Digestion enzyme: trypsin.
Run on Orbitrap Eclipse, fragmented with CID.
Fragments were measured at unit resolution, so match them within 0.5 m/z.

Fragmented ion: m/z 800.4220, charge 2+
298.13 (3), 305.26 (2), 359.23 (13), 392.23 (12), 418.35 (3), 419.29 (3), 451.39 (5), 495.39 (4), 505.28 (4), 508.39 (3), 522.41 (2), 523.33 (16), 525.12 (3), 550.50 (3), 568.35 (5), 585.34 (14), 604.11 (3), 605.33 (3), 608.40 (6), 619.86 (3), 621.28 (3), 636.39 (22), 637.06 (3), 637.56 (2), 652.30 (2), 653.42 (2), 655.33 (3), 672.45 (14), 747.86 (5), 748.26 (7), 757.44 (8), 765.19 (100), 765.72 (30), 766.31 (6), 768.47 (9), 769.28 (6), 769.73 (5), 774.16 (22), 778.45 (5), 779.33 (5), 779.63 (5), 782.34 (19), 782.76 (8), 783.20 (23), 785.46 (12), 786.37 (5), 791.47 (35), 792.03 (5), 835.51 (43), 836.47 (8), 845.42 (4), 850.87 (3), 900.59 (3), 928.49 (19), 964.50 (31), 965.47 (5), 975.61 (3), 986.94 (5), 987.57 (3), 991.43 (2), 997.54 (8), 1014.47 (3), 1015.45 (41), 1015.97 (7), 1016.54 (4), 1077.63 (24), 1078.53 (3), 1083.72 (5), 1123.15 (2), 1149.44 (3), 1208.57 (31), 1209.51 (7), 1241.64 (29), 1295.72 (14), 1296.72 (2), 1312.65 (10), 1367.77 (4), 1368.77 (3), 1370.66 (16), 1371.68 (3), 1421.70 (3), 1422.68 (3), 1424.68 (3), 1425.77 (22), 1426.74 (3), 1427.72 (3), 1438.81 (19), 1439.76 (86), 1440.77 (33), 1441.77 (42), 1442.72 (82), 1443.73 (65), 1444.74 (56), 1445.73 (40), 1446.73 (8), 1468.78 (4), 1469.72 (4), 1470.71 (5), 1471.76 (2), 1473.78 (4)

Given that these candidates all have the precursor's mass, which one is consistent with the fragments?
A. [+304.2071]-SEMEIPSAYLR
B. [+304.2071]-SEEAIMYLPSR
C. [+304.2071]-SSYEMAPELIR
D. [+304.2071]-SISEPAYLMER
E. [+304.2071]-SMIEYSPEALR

Answer: E
Looking at matched b and y ions, we get 11 for A, 7 for B, 4 for C, 6 for D and 17 for E.

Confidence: near certain, 99%
Fragment matches:
y3	359.23
y5	585.34
y6	672.45
y7	835.51
y8	964.50
y9	1077.63
y10	1208.57
b1	392.23
b2	523.33
b3	636.39
b5	928.49
b6	1015.45
b8	1241.64
b9	1312.65
b10	1425.77
y5-NH3	568.35
y6-NH3	655.33
b2-H2O	505.28
b6-H2O	997.54
a2	495.39
a3	608.40
a6	987.57
p-H2O^2+	791.47
y7 isotope	836.47
y8 isotope	965.47
y9 isotope	1078.53
y10 isotope	1209.51
b10 isotope	1426.74